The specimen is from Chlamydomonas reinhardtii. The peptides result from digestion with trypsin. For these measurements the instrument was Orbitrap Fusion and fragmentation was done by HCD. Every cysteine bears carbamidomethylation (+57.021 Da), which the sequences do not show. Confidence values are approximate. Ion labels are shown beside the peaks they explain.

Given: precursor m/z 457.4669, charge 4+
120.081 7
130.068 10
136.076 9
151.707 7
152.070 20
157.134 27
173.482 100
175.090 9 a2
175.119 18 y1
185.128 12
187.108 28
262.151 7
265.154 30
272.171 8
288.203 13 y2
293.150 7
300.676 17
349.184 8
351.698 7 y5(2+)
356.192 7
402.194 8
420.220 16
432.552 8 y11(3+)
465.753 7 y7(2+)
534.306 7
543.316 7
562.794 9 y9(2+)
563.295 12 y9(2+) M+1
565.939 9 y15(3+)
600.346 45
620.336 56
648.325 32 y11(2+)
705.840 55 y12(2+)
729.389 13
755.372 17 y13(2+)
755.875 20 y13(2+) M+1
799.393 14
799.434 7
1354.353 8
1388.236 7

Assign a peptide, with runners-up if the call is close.
MADVDGNGHIDREELR
Confidence: 0.99

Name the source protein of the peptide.
Calmodulin (CHLRE_03g202950v5, A0A2K3DZB3), residues 60 to 75.

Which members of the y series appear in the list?
y1, y2, y5, y7, y9, y11, y12, y13 and y15.

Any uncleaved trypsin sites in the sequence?
Missed after R12; count 1.